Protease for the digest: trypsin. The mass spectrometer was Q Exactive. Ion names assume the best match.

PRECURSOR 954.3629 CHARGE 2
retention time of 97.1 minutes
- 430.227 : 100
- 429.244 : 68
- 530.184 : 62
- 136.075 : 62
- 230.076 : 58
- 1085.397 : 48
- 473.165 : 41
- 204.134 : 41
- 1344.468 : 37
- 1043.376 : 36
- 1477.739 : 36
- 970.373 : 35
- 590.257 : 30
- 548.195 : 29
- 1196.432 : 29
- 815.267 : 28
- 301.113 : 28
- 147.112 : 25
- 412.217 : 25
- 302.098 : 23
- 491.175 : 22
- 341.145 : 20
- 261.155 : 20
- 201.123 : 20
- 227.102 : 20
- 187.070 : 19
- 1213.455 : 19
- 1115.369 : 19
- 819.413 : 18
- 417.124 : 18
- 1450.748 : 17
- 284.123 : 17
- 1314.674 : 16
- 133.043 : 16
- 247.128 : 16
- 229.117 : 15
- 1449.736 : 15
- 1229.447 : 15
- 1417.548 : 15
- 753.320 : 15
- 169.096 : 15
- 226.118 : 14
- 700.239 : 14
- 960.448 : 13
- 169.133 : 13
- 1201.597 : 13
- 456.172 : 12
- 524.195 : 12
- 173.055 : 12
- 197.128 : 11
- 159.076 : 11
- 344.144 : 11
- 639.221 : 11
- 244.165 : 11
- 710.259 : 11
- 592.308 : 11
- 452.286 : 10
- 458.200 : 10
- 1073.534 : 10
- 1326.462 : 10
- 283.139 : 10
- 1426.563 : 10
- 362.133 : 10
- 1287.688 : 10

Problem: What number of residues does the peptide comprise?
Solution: Residue count: 16.

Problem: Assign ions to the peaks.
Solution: y1 +K = 147.112 | y2 +G = 204.134 | y4 +PE = 430.227 | y5 +C[Carbamidomethyl] = 590.257 | y6 +Y = 753.320 | y8 +GC[Carbamidomethyl] = 970.373 | y9 +D = 1085.397 | y10 +Q = 1213.455 | y12 +GF = 1417.548 | b4 = 491.175 | b5 +G = 548.195 | y4-H2O = 412.217 | y10-NH3 = 1196.432 | b4-H2O = 473.165 | b5-H2O = 530.184 | a3 = 362.133 | int(TG) = 159.076 | int(DG) = 173.055 | int(EG) = 187.070 | int(PE) = 227.102 | int(PEG) = 284.123 | int(QDG) = 301.113 | imm C(cam) = 133.043 | imm Y = 136.075

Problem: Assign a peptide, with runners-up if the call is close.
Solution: [Gln->pyro-Glu]-QDYTGFQDGC[Carbamidomethyl]YC[Carbamidomethyl]PEGK - near certain, 99%

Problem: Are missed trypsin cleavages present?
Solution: Missed sites: 0.

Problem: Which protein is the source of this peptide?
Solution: Mucin-2-like (A0A671WQB2), residues 2524 to 2539; it is shared, with other genes numbering 1.

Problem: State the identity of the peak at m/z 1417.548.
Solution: The ion y12 accounts for m/z 1417.548: the last 12 residues (GFQDGCYCPEGK), charge 1+.

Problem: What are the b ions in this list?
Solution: b4 and b5.